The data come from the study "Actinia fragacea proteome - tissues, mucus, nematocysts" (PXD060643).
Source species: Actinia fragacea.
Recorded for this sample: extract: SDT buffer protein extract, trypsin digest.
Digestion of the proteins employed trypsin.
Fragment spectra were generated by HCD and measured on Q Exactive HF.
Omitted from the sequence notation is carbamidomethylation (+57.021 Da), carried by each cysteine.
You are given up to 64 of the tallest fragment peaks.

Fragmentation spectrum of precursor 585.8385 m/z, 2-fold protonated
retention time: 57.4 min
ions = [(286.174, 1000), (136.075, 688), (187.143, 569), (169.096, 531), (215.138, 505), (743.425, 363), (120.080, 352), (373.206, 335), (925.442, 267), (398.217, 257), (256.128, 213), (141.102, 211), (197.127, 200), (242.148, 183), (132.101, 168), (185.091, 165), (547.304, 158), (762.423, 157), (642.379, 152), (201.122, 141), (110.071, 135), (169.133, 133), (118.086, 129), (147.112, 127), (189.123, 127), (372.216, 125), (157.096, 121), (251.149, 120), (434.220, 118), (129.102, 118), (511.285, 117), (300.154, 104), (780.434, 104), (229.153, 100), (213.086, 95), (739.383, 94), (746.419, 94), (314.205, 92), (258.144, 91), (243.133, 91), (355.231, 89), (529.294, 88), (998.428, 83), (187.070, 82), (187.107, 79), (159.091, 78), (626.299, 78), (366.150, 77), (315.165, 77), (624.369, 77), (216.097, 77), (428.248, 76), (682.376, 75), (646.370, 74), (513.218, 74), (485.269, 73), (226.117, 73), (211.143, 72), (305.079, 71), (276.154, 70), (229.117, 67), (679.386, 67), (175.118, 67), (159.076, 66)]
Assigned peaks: 286.174 y3; 187.143 a2; 215.138 b2; 373.206 y4; 256.128 internal SPA; 197.127 b2-H2O; 642.379 b6; 118.086 y1; 189.123 y2; 511.285 b5-H2O; 314.205 b3; 529.294 b5; 315.165 internal VTN; 624.369 b6-H2O; 428.248 internal IVTN; 682.376 b7-NH3
Possible peptides:
1) TIVTNIGVSPAV: 99%
Mods: none
Molecular formula: C52H91N13O17
Precursor mass error: -2.7 ppm
Explained intensity: 36%
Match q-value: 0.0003
Measured neutral mass: 1169.662 Da
Termini: one end was not made by the enzyme
Order not fixed by the main ion series: T1-I2, T4-N5, G7-V8